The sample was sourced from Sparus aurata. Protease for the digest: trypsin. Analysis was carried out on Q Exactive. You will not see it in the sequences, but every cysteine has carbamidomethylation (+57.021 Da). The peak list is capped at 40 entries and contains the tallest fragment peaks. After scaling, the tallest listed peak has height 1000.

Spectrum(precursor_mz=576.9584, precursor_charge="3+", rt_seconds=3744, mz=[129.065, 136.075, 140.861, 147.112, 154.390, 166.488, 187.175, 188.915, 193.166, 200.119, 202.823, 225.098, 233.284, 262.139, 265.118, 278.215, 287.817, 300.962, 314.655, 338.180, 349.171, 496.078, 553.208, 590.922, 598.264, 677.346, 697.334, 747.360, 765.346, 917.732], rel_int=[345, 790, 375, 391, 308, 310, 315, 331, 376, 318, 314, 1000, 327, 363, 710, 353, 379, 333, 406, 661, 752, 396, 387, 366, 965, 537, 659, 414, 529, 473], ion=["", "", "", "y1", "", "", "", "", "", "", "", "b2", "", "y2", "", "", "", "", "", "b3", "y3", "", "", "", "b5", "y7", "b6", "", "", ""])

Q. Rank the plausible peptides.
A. SHLMEVQLNGGTISDK (99%)

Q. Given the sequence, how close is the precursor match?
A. Since the calculated m/z is 576.9577, the error works out to +1.2 ppm.

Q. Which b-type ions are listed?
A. b2, b3, b5 and b6.

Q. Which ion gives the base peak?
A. What appears at m/z 225.098 is b2, namely the first 2 residues (SH), charge 1+.

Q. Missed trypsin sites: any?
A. None.